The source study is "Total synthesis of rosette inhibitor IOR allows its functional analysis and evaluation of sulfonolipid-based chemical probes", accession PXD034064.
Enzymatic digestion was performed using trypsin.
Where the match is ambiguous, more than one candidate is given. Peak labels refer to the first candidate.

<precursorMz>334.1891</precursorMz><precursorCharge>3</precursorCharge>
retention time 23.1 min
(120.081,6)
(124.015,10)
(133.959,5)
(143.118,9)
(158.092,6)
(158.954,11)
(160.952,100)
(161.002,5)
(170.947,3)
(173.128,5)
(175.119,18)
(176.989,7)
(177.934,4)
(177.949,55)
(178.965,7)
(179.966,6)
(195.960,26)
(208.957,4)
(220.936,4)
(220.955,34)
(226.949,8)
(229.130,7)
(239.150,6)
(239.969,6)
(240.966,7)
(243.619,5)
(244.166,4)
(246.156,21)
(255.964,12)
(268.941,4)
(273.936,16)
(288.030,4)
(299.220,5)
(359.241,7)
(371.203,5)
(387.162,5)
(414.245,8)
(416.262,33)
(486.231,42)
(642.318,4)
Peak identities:
175.119: y1
246.156: y2
359.241: y3
416.262: y4
371.203: b3
486.231: b4
243.619: b4^2+
642.318: b6
158.092: y1-NH3
229.130: y2-NH3
239.150: b2-NH3
120.081: b2-NH3^2+
387.162: internal-RDD
Ranked matches: {"VRDDVGLAR": "confident, 99%"}
Modified residues: none
Theoretical neutral mass: 999.5461 Da
Share of listed intensity explained: 31%